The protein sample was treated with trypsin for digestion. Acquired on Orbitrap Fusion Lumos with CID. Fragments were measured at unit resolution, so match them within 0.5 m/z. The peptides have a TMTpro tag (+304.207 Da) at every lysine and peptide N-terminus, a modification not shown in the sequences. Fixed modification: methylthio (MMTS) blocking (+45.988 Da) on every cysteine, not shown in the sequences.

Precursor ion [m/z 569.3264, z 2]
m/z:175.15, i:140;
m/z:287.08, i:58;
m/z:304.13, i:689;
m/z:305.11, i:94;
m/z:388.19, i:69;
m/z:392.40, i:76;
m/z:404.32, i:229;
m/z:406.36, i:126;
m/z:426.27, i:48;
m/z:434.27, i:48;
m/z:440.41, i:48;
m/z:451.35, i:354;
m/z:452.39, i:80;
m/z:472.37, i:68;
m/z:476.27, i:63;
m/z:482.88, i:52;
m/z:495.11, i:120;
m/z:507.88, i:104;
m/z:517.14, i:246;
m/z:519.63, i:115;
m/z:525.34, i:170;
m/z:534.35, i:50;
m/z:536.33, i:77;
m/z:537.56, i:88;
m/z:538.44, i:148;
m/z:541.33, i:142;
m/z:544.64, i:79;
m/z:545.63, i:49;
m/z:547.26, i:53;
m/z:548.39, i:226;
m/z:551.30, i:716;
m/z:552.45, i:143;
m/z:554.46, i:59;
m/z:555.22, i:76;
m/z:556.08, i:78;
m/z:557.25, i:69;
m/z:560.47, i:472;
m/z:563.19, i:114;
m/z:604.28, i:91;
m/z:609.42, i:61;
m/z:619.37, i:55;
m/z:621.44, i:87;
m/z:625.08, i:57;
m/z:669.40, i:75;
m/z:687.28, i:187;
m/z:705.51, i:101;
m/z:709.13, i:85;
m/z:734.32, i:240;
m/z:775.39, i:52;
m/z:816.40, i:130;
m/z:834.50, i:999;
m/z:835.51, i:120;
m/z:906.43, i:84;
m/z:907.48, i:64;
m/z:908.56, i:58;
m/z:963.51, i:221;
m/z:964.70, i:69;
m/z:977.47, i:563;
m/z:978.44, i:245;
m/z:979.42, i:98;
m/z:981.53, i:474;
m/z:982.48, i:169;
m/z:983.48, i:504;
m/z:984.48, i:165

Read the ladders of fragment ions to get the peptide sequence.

The neutral mass is 1136.638 Da for the 2+ precursor at m/z 569.3264.

For the y series, read from the C-terminus and start from water plus a proton (19.018):
y1 175.15: +156.13 = R
y2 304.13: +128.98 = E
y4 534.35: +230.22 = possibly D + D, or E + T, or M + V (order not shown)
y6 734.32: +199.97 = possibly A + E, or L/I + S, or T + V (order not shown)
From: last y ion; to: whole peptide (MH+); difference: 403.33 = V with the terminal +304.21

With a proton (1.007) as the starting point, the b ladder from the N-terminus reads:
b1 404.32: +403.31 = V with the terminal +304.21
b? 705.51: +301.19 = possibly D + W (order not shown)
b? 834.50: +128.99 = E
b? 963.51: +129.01 = E
Between the last b ion and the whole peptide (MH+ - H2O): 156.12 = R

Between the cleavages of b 705.51 and y 534.35, by the precursor mass: 101.21 = T

These singly charged ions give only part of the sequence: V{199.97}TEER.

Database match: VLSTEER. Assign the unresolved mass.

199.97: LS, 200.116 by calculation
Its calculated mass is 1136.636 Da, and the precursor gives 1136.638.

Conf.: 98%
Annotated peaks: y1 175.15 | y2-NH3 287.08 | y2 304.13 | b1 404.32 | y4 534.35 | parent-H2O++ 560.47 | b3 or y5-NH3 604.28 | b4 705.51 | y6 734.32 | b5-H2O 816.40 | b5 834.50 | b5 M+1 835.51 | b6 963.51 | b6 M+1 964.70